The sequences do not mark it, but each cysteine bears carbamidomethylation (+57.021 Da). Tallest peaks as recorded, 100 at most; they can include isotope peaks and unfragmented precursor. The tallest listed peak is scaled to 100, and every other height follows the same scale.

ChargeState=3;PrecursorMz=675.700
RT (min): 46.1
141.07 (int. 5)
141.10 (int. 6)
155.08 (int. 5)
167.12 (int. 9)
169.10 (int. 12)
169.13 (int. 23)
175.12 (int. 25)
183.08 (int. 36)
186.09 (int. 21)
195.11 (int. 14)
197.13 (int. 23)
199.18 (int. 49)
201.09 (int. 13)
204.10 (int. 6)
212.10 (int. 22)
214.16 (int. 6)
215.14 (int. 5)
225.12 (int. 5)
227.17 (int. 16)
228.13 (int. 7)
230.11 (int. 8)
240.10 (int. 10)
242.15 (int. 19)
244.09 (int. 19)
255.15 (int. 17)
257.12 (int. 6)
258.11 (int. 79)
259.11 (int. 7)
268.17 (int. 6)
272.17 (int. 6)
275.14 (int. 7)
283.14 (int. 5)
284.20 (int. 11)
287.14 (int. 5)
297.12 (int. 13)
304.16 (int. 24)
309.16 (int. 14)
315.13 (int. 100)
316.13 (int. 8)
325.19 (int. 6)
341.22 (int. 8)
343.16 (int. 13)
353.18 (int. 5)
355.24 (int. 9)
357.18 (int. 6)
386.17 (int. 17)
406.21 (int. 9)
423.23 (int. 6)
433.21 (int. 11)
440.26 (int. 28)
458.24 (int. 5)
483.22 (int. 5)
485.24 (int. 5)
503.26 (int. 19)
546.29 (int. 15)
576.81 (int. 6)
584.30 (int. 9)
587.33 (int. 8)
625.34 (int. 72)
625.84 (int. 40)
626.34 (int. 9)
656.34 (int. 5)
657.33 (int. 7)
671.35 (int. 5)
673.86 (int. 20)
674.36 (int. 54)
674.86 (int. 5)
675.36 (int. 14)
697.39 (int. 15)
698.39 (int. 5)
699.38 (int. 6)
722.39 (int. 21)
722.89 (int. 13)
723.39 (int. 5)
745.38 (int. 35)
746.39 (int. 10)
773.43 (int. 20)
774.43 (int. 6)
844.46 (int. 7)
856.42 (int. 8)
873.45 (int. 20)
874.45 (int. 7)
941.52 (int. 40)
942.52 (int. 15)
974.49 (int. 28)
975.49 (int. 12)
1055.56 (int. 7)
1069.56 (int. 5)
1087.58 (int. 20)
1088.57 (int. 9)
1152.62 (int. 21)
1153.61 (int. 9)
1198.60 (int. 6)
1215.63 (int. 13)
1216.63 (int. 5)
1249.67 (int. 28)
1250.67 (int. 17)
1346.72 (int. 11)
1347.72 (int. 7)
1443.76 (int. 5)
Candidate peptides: {"[+42.0106]-SAGGAPVPPPPNPAVSFPAPR": "99%"}
PTMs: acetylation on the N-terminus; Formula: C93H141N25O26; Calculated monoisotopic mass: 2024.0480 Da; Species: Felis catus; Neutral mass: 2024.078 Da
Labelled peaks: 141.10 internal AP-CO, 167.12 internal PP-CO, 169.10 internal AP, 169.13 internal PV-CO, 175.12 y_1, 183.08 b_2-H2O, 186.09 internal AGG, 195.11 internal PP, 197.13 internal PV, 201.09 b_2, 212.10 internal PN, 230.11 a_3, 240.10 b_3-H2O, 255.15 y_2-NH3, 257.12 internal AGGA, 258.11 b_3, 259.11 b_3+i, 268.17 internal APV, 272.17 y_2, 283.14 internal NPA, 287.14 a_4, 297.12 b_4-H2O, 309.16 internal PPN, 315.13 b_4, 316.13 b_4+i, 325.19 internal GAPV, 386.17 b_5, 406.21 internal PPPN, 423.23 y_4-NH3, 440.26 y_4, 483.22 b_6, 503.26 internal PPPPN, 576.81 y_11(2+), 587.33 y_5, 625.34 y_12(2+), 625.84 y_12(2+)+i, 626.34 y_12(2+)+2i, 673.86 y_13(2+), 722.39 y_14(2+), 722.89 y_14(2+)+i, 723.39 y_14(2+)+2i, 773.43 y_7, 844.46 y_8, 873.45 b_10, 874.45 b_10+i, 941.52 y_9, 942.52 y_9+i, 1055.56 y_10, 1152.62 y_11, 1249.67 y_12, 1250.67 y_12+i, 1346.72 y_13, 1347.72 y_13+i, 1443.76 y_14
Likely also present: IIGAVDQIQLTQAQLEER, charge 3, m/z 675.70; its peaks: 227.17 b_2, 284.20 b_3, 304.16 y_2, 355.24 b_4, 433.21 y_3, 546.29 y_4, 697.39 b_7, 745.38 y_6, 974.49 y_8, 1087.58 y_9, 1215.63 y_10

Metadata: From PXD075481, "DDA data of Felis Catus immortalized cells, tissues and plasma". The sample was prepared from Felis catus. Experimental condition: material: brain tissue; health: healthy. Protein cleavage by trypsin. Instrument = Q Exactive HF; fragmentation = HCD.